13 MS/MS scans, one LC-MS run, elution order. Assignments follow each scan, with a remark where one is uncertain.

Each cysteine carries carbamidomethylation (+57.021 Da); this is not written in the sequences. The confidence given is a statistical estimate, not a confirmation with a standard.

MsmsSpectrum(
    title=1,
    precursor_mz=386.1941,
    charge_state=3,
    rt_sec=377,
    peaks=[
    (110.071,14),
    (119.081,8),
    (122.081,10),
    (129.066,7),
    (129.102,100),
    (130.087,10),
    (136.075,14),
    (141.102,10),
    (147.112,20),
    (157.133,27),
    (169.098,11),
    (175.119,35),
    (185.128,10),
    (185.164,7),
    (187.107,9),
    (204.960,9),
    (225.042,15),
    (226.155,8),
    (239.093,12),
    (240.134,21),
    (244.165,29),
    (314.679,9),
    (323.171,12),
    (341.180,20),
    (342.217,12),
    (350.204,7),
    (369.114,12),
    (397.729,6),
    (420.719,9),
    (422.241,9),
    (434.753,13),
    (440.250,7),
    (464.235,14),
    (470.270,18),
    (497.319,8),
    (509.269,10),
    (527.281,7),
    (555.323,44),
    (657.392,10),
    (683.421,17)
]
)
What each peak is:
y1	175.119
y5++	314.679
y7++	420.719
y8++	464.235
Match: TQSPDEARPR, very likely, 85%; or something else, long shot, 15%
Molecular formula: C46H77N17O18 | Matched intensity: 11%

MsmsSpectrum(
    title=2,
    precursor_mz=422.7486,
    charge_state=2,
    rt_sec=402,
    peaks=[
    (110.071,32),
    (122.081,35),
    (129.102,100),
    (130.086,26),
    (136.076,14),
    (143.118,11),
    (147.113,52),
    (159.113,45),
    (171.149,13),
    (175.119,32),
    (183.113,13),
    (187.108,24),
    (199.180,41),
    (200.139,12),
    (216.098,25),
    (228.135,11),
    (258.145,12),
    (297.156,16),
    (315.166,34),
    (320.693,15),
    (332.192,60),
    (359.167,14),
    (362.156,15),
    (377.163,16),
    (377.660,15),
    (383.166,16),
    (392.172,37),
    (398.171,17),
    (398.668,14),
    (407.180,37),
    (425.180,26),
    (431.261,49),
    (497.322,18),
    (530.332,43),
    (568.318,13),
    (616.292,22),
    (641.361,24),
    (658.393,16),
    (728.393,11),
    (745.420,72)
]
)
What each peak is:
y1-H2O	129.102
y1-NH3	130.086
y1	147.113
a2	159.113
b2	187.108
internal QV-CO	200.139
internal SQ	216.098
internal QV	228.135
y2-NH3	258.145
b3-H2O	297.156
b3	315.166
y3	332.192
y4	431.261
y5	530.332
y6-NH3	641.361
y6	658.393
y7-NH3	728.393
y7	745.420
Match: VSQVVGQK, near certain, 99%
Molecular formula: C36H65N11O12 | Matched intensity: 58%

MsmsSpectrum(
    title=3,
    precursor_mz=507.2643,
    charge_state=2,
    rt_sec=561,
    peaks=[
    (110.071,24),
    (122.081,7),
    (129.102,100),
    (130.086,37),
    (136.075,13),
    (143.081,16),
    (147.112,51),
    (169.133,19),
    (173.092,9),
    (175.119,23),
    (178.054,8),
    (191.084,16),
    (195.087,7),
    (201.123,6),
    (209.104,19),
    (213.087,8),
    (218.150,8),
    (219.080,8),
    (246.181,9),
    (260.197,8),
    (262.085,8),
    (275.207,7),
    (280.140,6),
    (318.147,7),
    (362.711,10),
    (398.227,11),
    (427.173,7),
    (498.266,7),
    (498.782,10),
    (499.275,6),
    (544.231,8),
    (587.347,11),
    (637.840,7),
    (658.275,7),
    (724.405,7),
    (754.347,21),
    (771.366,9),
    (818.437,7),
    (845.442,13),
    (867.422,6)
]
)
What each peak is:
immonium H	110.071
y1-H2O	129.102
y1-NH3	130.086
y1	147.112
a2	191.084
y2-NH3	201.123
y2	218.150
b2	219.080
y7++	362.711
y8++	398.227
b4	427.173
prec-H2O++	498.266
y6	587.347
y7	724.405
b9	867.422
Match: SMAHIQAGAK, near certain, 99%
Molecular formula: C42H72N14O13S | Matched intensity: 54%

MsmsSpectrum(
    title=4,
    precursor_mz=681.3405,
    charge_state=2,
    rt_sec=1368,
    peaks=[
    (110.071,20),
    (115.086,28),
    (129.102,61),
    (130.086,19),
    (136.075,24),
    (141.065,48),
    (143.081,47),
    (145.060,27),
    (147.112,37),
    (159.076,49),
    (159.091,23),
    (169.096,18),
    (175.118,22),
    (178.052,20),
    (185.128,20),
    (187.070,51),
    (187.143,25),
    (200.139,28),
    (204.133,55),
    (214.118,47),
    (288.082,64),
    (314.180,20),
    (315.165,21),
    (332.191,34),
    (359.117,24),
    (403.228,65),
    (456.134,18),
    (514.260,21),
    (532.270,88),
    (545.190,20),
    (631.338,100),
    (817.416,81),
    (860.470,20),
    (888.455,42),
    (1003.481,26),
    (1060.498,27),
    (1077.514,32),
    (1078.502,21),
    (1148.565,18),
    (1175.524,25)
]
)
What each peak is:
a2	115.086
y1-H2O	129.102
y1-NH3	130.086
b2	143.081
y1	147.112
b3	214.118
y8	860.470
y10-NH3	1060.498
y10	1077.514
y11	1148.565
Match: AAAAGCAESAEILK, very likely, 90%
Molecular formula: C56H96N16O21S | Matched intensity: 23%

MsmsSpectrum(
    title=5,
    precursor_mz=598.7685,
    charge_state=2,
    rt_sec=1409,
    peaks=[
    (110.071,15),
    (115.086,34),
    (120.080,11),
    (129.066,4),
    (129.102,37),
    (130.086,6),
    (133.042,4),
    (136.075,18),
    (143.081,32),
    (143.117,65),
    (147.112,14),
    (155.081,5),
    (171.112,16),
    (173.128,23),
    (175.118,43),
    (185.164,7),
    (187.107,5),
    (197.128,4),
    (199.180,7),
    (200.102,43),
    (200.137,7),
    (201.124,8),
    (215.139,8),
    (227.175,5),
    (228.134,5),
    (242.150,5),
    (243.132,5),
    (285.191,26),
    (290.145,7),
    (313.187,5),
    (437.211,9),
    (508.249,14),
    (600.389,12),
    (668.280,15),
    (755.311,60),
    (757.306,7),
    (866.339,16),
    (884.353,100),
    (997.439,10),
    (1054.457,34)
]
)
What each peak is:
a2	115.086
immonium F	120.080
internal AG	129.066
immonium C(cam)	133.042
b2	143.081
internal GI-CO	143.117
internal GI	171.112
y1	175.118
b3	200.102
internal IE-CO	215.139
internal AGI	242.150
internal IE	243.132
a4	285.191
y2	290.145
b4	313.187
y3	437.211
y4	508.249
y5	668.280
y6	755.311
y7-H2O	866.339
y7	884.353
y8	997.439
y9	1054.457
Match: AAGIESCAFDR, near certain, 99%
Molecular formula: C49H77N15O18S | Matched intensity: 75%

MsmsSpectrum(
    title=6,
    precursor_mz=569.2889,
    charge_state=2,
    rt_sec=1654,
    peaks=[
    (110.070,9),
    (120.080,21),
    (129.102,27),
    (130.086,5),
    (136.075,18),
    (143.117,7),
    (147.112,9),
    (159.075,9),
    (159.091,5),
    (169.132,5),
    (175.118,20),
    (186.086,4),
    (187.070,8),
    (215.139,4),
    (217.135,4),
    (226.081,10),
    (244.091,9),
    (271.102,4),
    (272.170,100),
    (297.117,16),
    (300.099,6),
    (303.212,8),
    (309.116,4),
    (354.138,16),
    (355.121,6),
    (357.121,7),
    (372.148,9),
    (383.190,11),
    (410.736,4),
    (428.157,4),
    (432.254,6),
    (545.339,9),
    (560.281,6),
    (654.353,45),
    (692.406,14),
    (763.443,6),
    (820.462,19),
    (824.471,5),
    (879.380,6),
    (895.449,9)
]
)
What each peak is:
immonium F	120.080
a2	159.075
y1	175.118
b2	187.070
b3-H2O	300.099
y2	303.212
b4-H2O	357.121
y7++	410.736
b5-H2O	428.157
y3	432.254
y4	545.339
prec-H2O++	560.281
y5	692.406
y6	763.443
y7	820.462
Match: EGMGAFLEKR, near certain, 99%
Molecular formula: C49H80N14O15S | Matched intensity: 30%

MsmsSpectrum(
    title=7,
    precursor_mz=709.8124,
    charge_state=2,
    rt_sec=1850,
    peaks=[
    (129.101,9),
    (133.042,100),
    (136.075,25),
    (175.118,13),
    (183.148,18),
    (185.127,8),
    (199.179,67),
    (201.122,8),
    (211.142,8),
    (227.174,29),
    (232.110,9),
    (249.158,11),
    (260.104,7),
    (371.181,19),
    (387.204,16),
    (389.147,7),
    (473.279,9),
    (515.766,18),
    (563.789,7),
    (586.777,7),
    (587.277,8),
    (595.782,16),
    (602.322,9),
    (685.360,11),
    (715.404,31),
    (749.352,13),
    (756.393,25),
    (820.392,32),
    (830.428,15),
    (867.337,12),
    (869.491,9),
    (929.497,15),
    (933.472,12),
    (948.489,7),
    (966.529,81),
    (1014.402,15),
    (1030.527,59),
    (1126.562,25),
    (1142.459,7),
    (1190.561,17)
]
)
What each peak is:
immonium C(cam)	133.042
immonium Y	136.075
y1	175.118
a2	249.158
b3-H2O	387.204
y8	867.337
y9	1014.402
y10	1142.459
Match: YLQFGCEGMASR, very likely, 90%
Molecular formula: C60H91N17O19S2 | Matched intensity: 25%

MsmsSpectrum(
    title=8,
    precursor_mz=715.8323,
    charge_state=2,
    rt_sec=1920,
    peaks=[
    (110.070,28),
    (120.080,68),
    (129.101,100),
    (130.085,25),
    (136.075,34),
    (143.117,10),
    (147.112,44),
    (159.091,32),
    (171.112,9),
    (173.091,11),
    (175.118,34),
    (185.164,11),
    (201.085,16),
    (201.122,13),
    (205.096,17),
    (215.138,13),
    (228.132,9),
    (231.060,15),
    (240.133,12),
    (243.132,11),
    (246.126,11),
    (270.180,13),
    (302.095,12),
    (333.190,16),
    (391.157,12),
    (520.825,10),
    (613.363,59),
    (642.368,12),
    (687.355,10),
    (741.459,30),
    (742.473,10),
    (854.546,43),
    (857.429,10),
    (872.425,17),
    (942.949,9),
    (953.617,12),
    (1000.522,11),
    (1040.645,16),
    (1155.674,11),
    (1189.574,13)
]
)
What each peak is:
immonium F	120.080
y1-H2O	129.101
y1-NH3	130.085
immonium Y	136.075
y1	147.112
immonium W	159.091
b2	231.060
b3	302.095
y2	333.190
y6	872.425
y7	1000.522
Match: DDAEKYQTFWK, near certain, 99%
Molecular formula: C66H91N15O21 | Matched intensity: 44%

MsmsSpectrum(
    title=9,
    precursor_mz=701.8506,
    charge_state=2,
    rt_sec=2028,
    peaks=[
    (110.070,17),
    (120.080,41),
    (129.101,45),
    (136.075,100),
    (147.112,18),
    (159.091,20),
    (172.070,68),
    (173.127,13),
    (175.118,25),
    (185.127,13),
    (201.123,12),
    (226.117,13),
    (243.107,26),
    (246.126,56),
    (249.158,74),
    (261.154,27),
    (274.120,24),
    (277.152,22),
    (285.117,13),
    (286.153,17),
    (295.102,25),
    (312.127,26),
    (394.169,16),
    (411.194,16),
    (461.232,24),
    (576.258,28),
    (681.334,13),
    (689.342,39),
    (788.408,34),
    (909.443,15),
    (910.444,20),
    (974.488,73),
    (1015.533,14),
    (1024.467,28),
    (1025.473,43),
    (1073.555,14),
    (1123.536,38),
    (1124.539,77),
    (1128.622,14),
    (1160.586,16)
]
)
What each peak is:
y1-H2O	129.101
y1	147.112
immonium W	159.091
b2	172.070
b3	243.107
y2	261.154
internal VW	286.153
b4-H2O	312.127
b5-H2O	411.194
y4	461.232
y5	576.258
y6	689.342
y7	788.408
y8	974.488
y9	1073.555
b11-H2O	1124.539
y10	1160.586
Match: GNASVWVIDAENK, near certain, 99%
Molecular formula: C61H95N17O21 | Matched intensity: 47%

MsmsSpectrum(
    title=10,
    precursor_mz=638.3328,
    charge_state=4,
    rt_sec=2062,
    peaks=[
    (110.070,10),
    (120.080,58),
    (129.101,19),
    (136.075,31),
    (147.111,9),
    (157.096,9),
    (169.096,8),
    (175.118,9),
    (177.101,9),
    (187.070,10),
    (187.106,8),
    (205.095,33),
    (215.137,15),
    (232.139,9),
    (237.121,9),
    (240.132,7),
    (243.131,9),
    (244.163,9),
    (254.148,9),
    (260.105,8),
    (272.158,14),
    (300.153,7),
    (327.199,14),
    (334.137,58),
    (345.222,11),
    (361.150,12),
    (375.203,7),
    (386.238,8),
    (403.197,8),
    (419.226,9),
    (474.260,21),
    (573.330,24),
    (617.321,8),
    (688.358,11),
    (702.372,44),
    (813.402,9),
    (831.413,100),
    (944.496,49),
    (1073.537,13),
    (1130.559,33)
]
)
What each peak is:
a2	129.101
y1	147.111
b2	157.096
y6	617.321
y7	688.358
Match: VGQPAAPKAEEEKVEAEVAAEAQAK, toss-up, 60%; or something else, toss-up, 40%

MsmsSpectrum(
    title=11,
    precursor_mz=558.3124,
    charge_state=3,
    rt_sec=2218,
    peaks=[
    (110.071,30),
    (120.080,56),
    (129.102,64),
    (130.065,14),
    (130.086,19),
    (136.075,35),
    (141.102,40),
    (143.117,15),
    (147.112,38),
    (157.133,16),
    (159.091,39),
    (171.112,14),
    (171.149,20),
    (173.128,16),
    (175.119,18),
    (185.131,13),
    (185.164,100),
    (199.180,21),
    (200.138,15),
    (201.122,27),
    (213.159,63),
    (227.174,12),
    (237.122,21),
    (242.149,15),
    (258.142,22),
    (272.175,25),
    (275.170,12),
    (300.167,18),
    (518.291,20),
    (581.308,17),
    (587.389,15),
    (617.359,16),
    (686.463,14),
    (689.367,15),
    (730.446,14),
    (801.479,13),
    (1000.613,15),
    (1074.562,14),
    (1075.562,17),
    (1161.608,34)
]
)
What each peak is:
y1-H2O	129.102
y1-NH3	130.086
y1	147.112
immonium W	159.091
a2	185.164
b2	213.159
y2-NH3	258.142
internal LW-CO	272.175
y2	275.170
internal LW	300.167
y4	518.291
y11++	581.308
y5	617.359
y6	730.446
y7	801.479
y11	1161.608
Match: LVLWSSDAALVKDQK, near certain, 99%
Molecular formula: C76H125N19O23 | Matched intensity: 51%

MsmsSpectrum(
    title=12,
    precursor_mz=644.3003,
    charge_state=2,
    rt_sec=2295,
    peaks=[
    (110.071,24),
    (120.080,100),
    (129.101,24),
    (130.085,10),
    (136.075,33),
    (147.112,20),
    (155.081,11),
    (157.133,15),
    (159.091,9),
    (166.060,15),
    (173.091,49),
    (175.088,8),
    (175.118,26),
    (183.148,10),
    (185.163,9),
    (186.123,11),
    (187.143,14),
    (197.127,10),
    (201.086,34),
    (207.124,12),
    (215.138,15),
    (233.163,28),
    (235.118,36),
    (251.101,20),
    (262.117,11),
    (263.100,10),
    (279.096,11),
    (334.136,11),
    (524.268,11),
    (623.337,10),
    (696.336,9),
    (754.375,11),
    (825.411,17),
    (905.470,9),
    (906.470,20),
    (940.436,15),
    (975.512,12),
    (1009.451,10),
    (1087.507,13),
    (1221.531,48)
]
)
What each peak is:
immonium F	120.080
y1-H2O	129.101
y1-NH3	130.085
immonium Y	136.075
y1	147.112
a2	173.091
b2	201.086
internal DY-CO	251.101
internal FD	263.100
internal DY	279.096
internal FDA	334.136
y4	524.268
y5	623.337
y6	754.375
y7	825.411
y8	940.436
y9	1087.507
Match: AEFDAMVDYVK, near certain, 99%
Molecular formula: C58H86N12O19S | Matched intensity: 51%

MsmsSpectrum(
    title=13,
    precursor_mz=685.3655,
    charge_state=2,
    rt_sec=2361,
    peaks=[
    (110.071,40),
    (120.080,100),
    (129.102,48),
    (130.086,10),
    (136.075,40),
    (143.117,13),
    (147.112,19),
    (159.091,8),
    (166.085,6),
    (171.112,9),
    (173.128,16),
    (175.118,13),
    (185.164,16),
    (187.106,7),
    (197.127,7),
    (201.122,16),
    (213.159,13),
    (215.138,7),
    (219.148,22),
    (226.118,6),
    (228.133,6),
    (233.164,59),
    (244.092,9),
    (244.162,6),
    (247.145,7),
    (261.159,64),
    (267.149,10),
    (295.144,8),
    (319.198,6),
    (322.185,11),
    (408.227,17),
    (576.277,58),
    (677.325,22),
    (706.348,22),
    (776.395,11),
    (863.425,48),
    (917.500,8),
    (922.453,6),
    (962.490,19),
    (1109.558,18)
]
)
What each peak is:
immonium F	120.080
y1-H2O	129.102
y1-NH3	130.086
y1	147.112
internal VS	187.106
y2-NH3	201.122
internal FV-CO	219.148
a2	233.164
internal FV	247.145
b2	261.159
internal FF-CO	267.149
internal FF	295.144
y3	319.198
b3	408.227
y5	576.277
y6	677.325
y7	776.395
y8	863.425
y9	962.490
y10	1109.558
Match: IFFVSVTPCTAK, near certain, 99%
Molecular formula: C64H100N14O17S | Matched intensity: 68%

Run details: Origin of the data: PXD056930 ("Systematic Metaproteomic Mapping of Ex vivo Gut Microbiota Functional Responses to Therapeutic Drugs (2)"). Sample conditions: organism: human gut metagenome; material: feces (ex vivo cultured gut microbiota). Digestion enzyme: trypsin. Mass spectrometer Orbitrap Exploris 480, fragmentation HCD.